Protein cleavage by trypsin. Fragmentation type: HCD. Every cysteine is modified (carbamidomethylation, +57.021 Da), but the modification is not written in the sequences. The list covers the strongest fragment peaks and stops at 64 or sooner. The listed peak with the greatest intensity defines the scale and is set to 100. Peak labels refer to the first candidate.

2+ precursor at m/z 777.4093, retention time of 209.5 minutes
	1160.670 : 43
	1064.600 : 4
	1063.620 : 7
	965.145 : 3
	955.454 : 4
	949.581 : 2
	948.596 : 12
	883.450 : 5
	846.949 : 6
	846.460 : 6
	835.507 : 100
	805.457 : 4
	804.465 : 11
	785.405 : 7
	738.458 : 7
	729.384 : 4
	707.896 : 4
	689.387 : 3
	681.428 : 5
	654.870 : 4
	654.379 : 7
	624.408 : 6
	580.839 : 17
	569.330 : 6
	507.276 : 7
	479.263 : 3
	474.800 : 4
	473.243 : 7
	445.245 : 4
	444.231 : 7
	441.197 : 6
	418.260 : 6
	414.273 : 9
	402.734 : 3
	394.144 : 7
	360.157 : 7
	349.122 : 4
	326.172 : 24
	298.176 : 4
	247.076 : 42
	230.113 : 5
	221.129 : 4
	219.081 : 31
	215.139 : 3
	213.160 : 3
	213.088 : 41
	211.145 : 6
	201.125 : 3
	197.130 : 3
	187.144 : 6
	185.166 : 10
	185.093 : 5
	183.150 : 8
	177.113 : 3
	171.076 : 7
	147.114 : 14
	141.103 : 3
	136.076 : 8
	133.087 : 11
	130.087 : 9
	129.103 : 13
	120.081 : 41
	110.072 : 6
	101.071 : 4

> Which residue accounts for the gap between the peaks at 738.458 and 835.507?
The observed gap, 97.049, agrees with the residue mass of proline (P), 97.053.

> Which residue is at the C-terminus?
K = lysine.

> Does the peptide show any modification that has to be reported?
No modifications to list.

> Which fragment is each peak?
120.081 imm. F | 129.103 y1-H2O+ | 130.087 y1-NH3+ | 147.114 y1+ | 183.150 int(LP-CO) | 185.093 int(PD-CO) | 211.145 int(LP) | 213.088 int(PD) | 219.081 a2+ | 247.076 b2+ | 326.172 int(PDL) | 360.157 int(FPD) | 394.144 b3+ | 414.273 y4+ | 418.260 y9++ | 473.243 int(FPDL) | 474.800 y10++ | 479.263 int(PGGPLG) | 580.839 y12++ | 624.408 y6+ | 654.379 y13++ | 681.428 y7+ | 738.458 y8+ | 835.507 y9+ | 948.596 y10+ | 1063.620 y11+ | 1160.670 y12+

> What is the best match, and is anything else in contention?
{"DMFPDLPGGPLGPIK": "99%"}

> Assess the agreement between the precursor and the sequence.
The theoretical value, m/z 777.4053, yields a relative error of +5.2 ppm.